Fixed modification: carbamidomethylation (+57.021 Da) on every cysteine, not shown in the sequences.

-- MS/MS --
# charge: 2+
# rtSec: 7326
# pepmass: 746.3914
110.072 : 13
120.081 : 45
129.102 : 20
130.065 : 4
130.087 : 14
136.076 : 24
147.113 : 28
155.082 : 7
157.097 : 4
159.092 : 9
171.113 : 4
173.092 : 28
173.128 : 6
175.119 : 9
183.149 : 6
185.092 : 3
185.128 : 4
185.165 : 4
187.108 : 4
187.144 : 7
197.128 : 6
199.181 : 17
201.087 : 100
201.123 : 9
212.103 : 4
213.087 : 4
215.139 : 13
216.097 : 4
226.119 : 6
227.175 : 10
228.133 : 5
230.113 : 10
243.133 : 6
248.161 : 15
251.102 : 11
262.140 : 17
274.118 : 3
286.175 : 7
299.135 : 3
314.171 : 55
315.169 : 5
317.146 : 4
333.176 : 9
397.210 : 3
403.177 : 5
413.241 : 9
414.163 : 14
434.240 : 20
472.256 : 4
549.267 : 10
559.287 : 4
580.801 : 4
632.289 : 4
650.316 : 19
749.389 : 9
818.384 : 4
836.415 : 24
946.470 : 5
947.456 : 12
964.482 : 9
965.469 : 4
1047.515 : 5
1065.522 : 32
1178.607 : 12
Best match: AELLTQSVTDWTK
ID confidence: 99%
PTMs: none | Elemental formula: C66H106N16O23 | Monoisotopic mass: 1490.7617 Da | Backbone bonds with an ion: 11 of 12 | Protein: Chromatin-remodeling complex ATPase chain isw-1 (isw-1, P41877) | Position in protein: 792-804
Matched peaks: y1 147.113; y2 248.161; y3 434.240; y4 549.267; y5 650.316; y6 749.389; y7 836.415; y8 964.482; y9 1065.522; y10 1178.607; b2 201.087; b3 314.171; y1-H2O 129.102; y1-NH3 130.087; y8-H2O 946.470; y8-NH3 947.456; y9-H2O 1047.515; y10-H2O++ 580.801; a2 173.092; a3 286.175; int(VT-CO) 173.128; int(SV) 187.108; int(LT-CO) 187.144; int(LT-H2O) 197.128; int(LL-CO) 199.181; int(VT) 201.123; int(TQ-H2O) 212.103; int(LT) 215.139; int(QS) 216.097; int(LL) 227.175; int(TQ) 230.113; int(EL) 243.133; int(TQS-H2O) 299.135; int(QSV) 315.169; int(TQS) 317.146; W immonium 159.092

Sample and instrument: Organisms in this study: Caenorhabditis elegans and Homo sapiens. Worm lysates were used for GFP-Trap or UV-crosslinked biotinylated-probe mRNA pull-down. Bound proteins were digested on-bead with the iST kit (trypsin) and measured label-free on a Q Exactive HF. Peptides were generated by digestion with trypsin. Precursors were fragmented using HCD; instrument: Q Exactive HF.